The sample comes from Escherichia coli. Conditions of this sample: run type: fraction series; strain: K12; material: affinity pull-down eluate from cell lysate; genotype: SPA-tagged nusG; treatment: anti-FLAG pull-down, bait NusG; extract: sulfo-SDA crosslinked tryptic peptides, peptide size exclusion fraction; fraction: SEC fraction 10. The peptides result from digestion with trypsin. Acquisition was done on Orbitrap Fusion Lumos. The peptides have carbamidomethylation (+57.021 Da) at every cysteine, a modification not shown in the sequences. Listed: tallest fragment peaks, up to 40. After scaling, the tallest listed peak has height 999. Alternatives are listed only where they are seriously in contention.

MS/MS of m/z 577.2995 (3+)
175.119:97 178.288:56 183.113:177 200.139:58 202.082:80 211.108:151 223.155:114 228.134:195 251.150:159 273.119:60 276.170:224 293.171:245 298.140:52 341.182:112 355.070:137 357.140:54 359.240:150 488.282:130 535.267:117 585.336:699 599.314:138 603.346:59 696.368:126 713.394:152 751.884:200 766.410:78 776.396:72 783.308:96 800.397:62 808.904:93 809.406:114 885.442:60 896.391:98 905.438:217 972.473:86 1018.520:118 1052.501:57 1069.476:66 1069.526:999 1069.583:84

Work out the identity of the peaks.
ion	m/z
y1 +R	175.119
y3 +AI	359.240
y4 +E	488.282
y5 +P	585.336
y5++	293.171
y6 +Q	713.394
y8 +GD	885.442
y9 +S	972.473
y10 +P	1069.526
y10++	535.267
y11++ +K	599.314
y14++ +SAF	751.884
y15++ +N	808.904
b2 +LN	228.134
y6-NH3	696.368
y10-NH3	1052.501
y15-NH3++	800.397
b2-NH3	211.108
b3-NH3	298.140
a2	200.139
internal-NS	202.082
internal-NSA	273.119
internal-FK	276.170
internal-PSGD	357.140
y15++ isotope	809.406

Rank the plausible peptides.
LNSAFKPSGDQPEAIR
Estimated confidence: almost certain, 99%

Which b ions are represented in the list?
b2.

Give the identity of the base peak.
The ion observed at m/z 1069.526 is y10. It represents the last 10 residues (PSGDQPEAIR), charge 1+.